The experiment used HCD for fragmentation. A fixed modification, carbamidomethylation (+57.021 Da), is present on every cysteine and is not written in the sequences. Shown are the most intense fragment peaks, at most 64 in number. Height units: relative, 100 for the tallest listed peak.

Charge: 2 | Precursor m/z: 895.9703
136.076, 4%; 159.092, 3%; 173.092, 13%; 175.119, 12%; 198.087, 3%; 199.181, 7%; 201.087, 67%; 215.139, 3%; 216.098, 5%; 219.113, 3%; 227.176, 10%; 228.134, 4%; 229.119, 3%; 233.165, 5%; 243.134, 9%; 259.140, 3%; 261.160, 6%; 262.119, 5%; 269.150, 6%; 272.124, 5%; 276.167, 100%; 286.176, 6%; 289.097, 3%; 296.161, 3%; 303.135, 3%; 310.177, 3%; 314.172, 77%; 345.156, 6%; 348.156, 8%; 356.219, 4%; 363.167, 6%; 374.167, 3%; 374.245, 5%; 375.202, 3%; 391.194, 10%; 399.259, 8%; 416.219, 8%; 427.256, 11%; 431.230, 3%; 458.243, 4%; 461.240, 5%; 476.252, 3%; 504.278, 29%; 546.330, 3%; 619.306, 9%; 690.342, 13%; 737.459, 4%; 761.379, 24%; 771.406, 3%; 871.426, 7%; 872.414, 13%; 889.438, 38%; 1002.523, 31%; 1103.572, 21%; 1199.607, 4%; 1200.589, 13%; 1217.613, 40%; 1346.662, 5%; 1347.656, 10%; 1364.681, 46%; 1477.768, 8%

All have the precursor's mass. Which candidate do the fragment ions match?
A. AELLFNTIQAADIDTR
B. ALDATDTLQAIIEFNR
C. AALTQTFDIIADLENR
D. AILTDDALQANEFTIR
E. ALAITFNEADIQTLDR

A
For the b and y ions, the match counts are 16 for A, 1 for B, 1 for C, 2 for D and 2 for E.

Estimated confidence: very strong, 99%
Fragment annotation: a2 (173.092) | y1 (175.119) | NT-H2O internal (198.087) | LL-CO internal (199.181) | b2 (201.087) | TI internal (215.139) | NT internal (216.098) | LL internal (227.176) | DI internal (229.119) | LF-CO internal (233.165) | EL internal (243.134) | y2-NH3 (259.140) | LF internal (261.160) | FN internal (262.119) | y2 (276.167) | a3 (286.176) | b3-H2O (296.161) | b3 (314.172) | FNT-H2O internal (345.156) | ELL internal (356.219) | FNT internal (363.167) | y3-NH3 (374.167) | LLF internal (374.245) | LFN internal (375.202) | y3 (391.194) | a4 (399.259) | b4 (427.256) | LFNT internal (476.252) | y4 (504.278) | y5 (619.306) | y6 (690.342) | y7 (761.379) | b7-H2O (771.406) | y8-H2O (871.426) | y8-NH3 (872.414) | y8 (889.438) | y9 (1002.523) | y10 (1103.572) | y11-H2O (1199.607) | y11-NH3 (1200.589) | y11 (1217.613) | y12-H2O (1346.662) | y12-NH3 (1347.656) | y12 (1364.681) | y13 (1477.768)